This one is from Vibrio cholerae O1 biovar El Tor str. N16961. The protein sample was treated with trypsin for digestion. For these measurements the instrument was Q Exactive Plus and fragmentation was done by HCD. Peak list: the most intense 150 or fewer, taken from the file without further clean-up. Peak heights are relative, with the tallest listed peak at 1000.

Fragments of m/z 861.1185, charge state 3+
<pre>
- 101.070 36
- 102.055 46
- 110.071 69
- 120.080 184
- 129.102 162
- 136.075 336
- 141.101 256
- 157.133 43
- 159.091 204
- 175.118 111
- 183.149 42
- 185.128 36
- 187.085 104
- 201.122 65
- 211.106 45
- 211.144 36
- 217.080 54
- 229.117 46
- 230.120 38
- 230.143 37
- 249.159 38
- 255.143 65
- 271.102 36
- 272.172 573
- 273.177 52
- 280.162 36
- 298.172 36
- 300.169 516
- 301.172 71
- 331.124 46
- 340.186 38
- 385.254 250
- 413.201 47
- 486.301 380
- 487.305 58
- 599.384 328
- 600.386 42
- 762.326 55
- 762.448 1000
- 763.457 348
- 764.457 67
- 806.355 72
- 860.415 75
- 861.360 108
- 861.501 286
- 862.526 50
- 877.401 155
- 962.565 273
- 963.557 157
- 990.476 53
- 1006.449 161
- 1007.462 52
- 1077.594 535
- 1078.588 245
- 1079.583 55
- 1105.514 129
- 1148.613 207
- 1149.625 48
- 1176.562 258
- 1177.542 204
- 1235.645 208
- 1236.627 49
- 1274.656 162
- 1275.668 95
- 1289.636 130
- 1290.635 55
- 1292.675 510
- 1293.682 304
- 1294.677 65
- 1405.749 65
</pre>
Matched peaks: 175.12 (y1 +R) | 272.17 (y2 +P) | 385.25 (y3 +L) | 486.30 (y4 +T) | 599.38 (y5 +L) | 762.45 (y6 +Y) | 962.57 (y8 +TV) | 1077.59 (y9 +D) | 1148.61 (y10 +A) | 1235.65 (y11 +S) | 1292.68 (y12 +G) | 1405.75 (y13 +L) | 300.17 (b2 +LW) | 877.40 (b7) | 1006.45 (b8 +E) | 1105.51 (b9 +V) | 1176.56 (b10 +A) | 1289.64 (b11 +L) | 255.14 (y2-17) | 1274.66 (y12-18) | 157.13 (internal AL-28) | 183.15 (internal LP-28) | 185.13 (internal AL) | 201.12 (internal TV) | 211.11 (internal EV-18) | 211.14 (internal LP) | 217.08 (internal DT) | 229.12 (internal EV) | 331.12 (internal GSAD) | 102.06 (immonium E) | 136.08 (immonium Y) | 159.09 (immonium W) | 273.18 (y2+i) | 301.17 (b2+i) | 487.31 (y4+i) | 600.39 (y5+i) | 763.46 (y6+i) | 764.46 (y6+2i) | 1078.59 (y9+i) | 1079.58 (y9+2i) | 1149.63 (y10+i) | 1275.67 (y12-18+i) | 1290.64 (b11+i) | 1293.68 (y12+i) | 1294.68 (y12+2i)
Candidate peptides: {"LWYGDKNEVALGSADTVYLTLPR": 0.99}
Mods: none; Bonds covered: 16 of 22; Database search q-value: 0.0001; Protein: serine-type D-Ala-D-Ala carboxypeptidase (VC_A0270, Q9KMQ0); Stretches of unproven order: L1-W2, Y3-N7, T16-V17